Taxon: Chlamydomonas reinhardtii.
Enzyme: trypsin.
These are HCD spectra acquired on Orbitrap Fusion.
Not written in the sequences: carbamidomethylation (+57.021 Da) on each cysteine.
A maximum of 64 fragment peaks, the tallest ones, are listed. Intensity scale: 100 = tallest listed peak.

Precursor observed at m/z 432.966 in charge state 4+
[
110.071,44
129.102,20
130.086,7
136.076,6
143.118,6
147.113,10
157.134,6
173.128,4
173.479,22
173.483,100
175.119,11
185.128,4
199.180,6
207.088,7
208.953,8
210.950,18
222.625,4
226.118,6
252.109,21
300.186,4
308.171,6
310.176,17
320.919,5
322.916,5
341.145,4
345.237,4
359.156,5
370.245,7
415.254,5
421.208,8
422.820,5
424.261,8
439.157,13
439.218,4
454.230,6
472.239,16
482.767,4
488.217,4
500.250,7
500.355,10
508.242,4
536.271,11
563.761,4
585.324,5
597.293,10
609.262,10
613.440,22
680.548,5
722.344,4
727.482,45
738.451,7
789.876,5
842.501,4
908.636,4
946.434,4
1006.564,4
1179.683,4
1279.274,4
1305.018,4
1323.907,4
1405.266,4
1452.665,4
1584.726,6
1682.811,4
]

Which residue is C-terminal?
Lysine, symbol K.

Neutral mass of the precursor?
Neutral mass = 4 × (m/z − 1.00728) = 1727.835 Da.

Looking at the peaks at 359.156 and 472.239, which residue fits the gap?
With a residue mass of 113.084, leucine or isoleucine (L/I) matches the gap of 113.083.

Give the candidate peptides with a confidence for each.
  DDKLIAVHADDPEYK [99%]

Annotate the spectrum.
147.113 -> y_1 | 310.176 -> y_2 | 439.218 -> y_3 | 536.271 -> y_4 | 359.156 -> b_3 | 472.239 -> b_4 | 585.324 -> b_5 | 597.293 -> b_11 2+ | 129.102 -> y_1-H2O | 130.086 -> y_1-NH3 | 421.208 -> y_3-H2O | 563.761 -> y_10-H2O 2+ | 341.145 -> b_3-H2O | 454.230 -> b_4-H2O | 308.171 -> int AVH | 439.157 -> int HADD | 110.071 -> imm. H | 136.076 -> imm. Y

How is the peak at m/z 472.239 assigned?
m/z 472.239, ion b_4, the first 4 residues (DDKL), charge 1+.